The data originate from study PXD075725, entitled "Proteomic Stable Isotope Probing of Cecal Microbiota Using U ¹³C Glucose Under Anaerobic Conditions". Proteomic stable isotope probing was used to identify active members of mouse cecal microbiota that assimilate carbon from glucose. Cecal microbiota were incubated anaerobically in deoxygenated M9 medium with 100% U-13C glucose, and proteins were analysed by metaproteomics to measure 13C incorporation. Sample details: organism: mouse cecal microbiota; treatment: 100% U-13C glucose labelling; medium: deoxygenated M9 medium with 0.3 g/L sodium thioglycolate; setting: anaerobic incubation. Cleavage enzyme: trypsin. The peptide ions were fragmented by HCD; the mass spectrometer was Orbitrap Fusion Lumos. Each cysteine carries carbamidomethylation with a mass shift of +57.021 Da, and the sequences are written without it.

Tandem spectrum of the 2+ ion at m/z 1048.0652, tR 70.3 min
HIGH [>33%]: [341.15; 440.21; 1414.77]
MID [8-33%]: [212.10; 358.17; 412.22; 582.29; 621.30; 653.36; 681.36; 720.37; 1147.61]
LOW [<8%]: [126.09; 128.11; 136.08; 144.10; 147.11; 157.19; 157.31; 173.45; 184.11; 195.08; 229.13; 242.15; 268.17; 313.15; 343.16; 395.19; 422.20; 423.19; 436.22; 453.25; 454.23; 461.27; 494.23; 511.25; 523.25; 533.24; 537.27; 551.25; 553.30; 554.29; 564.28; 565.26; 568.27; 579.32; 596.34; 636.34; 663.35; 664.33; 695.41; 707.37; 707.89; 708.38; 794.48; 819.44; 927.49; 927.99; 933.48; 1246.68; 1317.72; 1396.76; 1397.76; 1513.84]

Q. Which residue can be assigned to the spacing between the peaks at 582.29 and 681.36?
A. Gap of 99.07 observed, consistent with residue mass 99.07 for valine (V).

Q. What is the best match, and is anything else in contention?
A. AGLPNEVPAVTLNVVCGSGLK
P(correct): 99%

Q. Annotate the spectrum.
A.
147.11: y1
184.11: int. PN-CO
212.10: int. PN
242.15: b3
268.17: int. GLP
341.15: int. PNE
343.16: int. NEV
436.22: b5-NH3
440.21: int. PNEV
453.25: b5
454.23: int. LPNE
461.27: y5
537.27: int. PNEVP
554.29: a6
564.28: b6-H2O
565.26: b6-NH3
582.29: b6
596.34: int. PAVTLN
621.30: y6
653.36: a7
663.35: b7-H2O
664.33: b7-NH3
681.36: b7
707.89: y14++
720.37: y7
819.44: y8
927.49: y18++
927.99: y18++ isotope
933.48: y9
1147.61: y11
1246.68: y12
1317.72: y13
1396.76: y14-H2O
1397.76: y14-H2O isotope
1414.77: y14
1513.84: y15

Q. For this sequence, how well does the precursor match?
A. Theoretical m/z = 1048.0644, thus error = +0.7 ppm.

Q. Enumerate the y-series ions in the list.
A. y1, y5, y6, y7, y8, y9, y11, y12, y13, y14, y15 and y18.

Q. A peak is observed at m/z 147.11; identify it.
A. The peak at m/z 147.11 belongs to y1, i.e. the last residue (K), charge 1+.